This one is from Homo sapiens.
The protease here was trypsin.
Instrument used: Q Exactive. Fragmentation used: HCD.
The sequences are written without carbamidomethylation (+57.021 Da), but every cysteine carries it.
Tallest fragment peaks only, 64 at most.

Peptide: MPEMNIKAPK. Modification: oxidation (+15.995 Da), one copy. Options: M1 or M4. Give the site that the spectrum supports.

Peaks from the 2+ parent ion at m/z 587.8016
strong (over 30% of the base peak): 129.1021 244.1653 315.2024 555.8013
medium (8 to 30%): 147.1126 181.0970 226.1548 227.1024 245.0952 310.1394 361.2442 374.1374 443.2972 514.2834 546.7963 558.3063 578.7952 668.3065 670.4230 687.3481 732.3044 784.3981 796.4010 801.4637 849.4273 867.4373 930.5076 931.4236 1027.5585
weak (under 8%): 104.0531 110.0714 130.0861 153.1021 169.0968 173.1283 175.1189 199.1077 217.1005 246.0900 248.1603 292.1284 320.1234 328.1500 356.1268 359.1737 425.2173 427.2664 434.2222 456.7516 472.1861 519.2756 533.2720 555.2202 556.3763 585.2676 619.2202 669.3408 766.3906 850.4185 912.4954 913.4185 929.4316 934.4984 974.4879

With the modification at M1, the peptide reads M(ox)PEMNIKAPK. The site that agrees with y(9)²⁺ at 514.2834, y(7) at 801.4637 and y(9) at 1027.5585 is M1 and not M4.

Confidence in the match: 99%
Peak identities: 147.11 y(1); 244.17 y(2); 315.20 y(3); 443.30 y(4); 556.38 y(5); 670.42 y(6); 801.46 y(7); 930.51 y(8); 1027.56 y(9); 514.28 y(9)²⁺; 245.10 b(2); 374.14 b(3); 619.22 b(5); 732.30 b(6); 129.10 y(1)-H2O; 130.09 y(1)-NH3; 226.15 y(2)-H2O; 912.50 y(8)-H2O; 456.75 y(8)-H2O²⁺; 181.10 b(2)-CH4SO; 310.14 b(3)-CH4SO; 356.13 b(3)-H2O; 555.22 b(5)-CH4SO; 668.31 b(6)-CH4SO; 796.40 b(7)-CH4SO; 867.44 b(8)-CH4SO; 913.42 b(8)-H2O; 217.10 a(2); 555.80 p-CH4SO²⁺; 578.80 p-H2O²⁺; 169.10 AP internal; 199.11 PE-CO internal; 227.10 PE internal; 246.09 MN internal; 359.17 MNI internal; 427.27 NIKA internal; 472.19 PEMN internal; 585.27 PEMNI internal; 104.05 immonium M